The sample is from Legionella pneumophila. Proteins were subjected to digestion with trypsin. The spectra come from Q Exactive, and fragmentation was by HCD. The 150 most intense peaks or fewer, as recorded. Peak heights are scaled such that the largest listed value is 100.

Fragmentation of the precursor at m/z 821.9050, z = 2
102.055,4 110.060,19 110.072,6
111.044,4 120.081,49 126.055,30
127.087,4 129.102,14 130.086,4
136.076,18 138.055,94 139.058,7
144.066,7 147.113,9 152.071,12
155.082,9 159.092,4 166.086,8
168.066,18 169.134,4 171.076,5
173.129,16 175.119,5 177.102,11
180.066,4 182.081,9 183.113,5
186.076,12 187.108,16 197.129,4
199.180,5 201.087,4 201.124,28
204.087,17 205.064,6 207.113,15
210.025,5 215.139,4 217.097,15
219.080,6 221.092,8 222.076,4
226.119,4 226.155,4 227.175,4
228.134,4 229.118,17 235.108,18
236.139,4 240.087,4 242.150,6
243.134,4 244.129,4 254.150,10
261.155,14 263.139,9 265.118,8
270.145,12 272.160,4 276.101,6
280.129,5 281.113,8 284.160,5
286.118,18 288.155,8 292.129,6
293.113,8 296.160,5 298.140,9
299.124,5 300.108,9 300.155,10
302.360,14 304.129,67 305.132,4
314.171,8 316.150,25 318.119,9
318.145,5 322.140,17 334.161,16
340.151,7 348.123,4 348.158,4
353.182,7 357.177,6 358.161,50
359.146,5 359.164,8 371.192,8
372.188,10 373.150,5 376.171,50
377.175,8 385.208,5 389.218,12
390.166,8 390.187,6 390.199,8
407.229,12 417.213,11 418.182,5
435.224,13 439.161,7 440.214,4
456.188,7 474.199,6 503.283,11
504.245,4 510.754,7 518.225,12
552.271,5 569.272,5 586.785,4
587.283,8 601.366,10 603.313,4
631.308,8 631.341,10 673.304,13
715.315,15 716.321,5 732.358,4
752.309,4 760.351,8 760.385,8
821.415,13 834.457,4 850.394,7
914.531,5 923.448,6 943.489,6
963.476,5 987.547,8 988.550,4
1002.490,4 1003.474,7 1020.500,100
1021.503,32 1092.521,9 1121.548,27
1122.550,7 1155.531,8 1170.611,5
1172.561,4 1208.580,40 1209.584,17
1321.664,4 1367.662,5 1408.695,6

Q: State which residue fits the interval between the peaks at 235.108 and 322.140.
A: The observed gap, 87.032, agrees with the residue mass of serine (S), 87.032.

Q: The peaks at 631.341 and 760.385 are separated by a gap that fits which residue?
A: Subtraction gives 129.044, which matches the residue mass of glutamate (E) (129.043).

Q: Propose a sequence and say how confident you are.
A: FSSLSTPYEQIENK
Match confidence: 99%

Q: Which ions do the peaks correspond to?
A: 102.06 (immonium E), 120.08 (immonium F), 129.10 (y1-H2O), 130.09 (y1-NH3), 136.08 (immonium Y), 147.11 (y1), 207.11 (a2), 217.10 (b2-H2O), 235.11 (b2), 244.13 (y2-NH3), 261.16 (y2), 270.15 (int SSL-H2O), 288.16 (int SSL), 304.13 (b3-H2O), 305.13 (b3-H2O isotope), 322.14 (b3), 353.18 (int EQI-H2O), 357.18 (int IEN), 371.19 (int EQI), 372.19 (y3-H2O), 390.17 (int PYE), 390.20 (y3), 407.23 (a4), 417.21 (b4-H2O), 435.22 (b4), 503.28 (y4), 504.25 (b5-H2O), 510.75 (y8^2), 518.23 (int PYEQ), 552.27 (y9-H2O^2), 631.31 (int PYEQI), 631.34 (y5), 760.35 (int PYEQIE), 760.39 (y6), 923.45 (y7), 1002.49 (y8-H2O), 1003.47 (y8-NH3), 1020.50 (y8), 1021.50 (y8 isotope), 1121.55 (y9), 1122.55 (y9 isotope), 1208.58 (y10), 1209.58 (y10 isotope), 1321.66 (y11), 1408.70 (y12)

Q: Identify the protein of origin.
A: Cytochrome c oxidase subunit 2 (coxB, A0A2S6EUF6), residues 148 to 161; number of other genes with the same peptide: 1.